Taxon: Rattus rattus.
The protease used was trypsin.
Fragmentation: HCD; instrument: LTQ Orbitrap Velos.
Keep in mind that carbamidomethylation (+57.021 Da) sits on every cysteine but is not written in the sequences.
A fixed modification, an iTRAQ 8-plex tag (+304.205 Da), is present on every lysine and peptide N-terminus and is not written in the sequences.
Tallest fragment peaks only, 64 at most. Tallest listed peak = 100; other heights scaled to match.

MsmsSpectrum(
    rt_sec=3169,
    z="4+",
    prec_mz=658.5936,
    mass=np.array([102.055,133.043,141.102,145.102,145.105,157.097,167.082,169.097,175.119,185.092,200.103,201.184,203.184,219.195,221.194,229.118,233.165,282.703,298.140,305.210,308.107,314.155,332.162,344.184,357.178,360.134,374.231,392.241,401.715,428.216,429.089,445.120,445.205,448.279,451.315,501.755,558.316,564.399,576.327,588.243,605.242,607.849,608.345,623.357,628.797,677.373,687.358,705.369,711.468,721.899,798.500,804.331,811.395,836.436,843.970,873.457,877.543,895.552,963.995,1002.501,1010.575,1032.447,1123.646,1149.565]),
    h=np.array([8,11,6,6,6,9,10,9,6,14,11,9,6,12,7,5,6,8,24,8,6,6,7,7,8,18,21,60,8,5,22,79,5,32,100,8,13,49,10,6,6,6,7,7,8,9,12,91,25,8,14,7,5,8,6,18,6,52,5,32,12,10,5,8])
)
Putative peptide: SPSEPAEFCAQLDPSFIK
Match confidence: 99%
Other contenders: none
Modifications: only the fixed ones
Formula: C104[13C]14H183N27[15N]2O36S
Calculated mass: 2630.3512 Da
Bond coverage: 12 of 17
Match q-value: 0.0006
Protein: 3-mercaptopyruvate sulfurtransferase (Mpst, P97532)
Location: 147-164
Neutral mass: 2630.345 Da
Order not shown by the fragments: P2-S3, P5-A6, C9-L12
Labelled peaks:
  102.055 immonium E
  133.043 immonium C(cam)
  141.102 int. PA-CO
  157.097 int. PS-CO
  167.082 int. PS-H2O
  169.097 int. PA
  185.092 int. PS
  200.103 int. AQ
  229.118 int. LD
  282.703 y2++
  298.140 int. EPA
  305.210 cleaved tag
  308.107 int. FC
  332.162 int. PSF
  357.178 int. QLD
  360.134 int. CAQ
  392.241 b1
  428.216 int. AQLD
  445.205 int. PAEF
  448.279 y5++
  451.315 y1
  558.316 b3-H2O
  564.399 y2
  576.327 b3
  605.242 int. PAEFC
  677.373 a4
  687.358 b4-H2O
  705.369 b4
  711.468 y3
  798.500 y4
  873.457 b6
  877.543 y5-H2O
  895.552 y5
  963.995 y14++
  1002.501 b7
  1010.575 y6
  1149.565 b8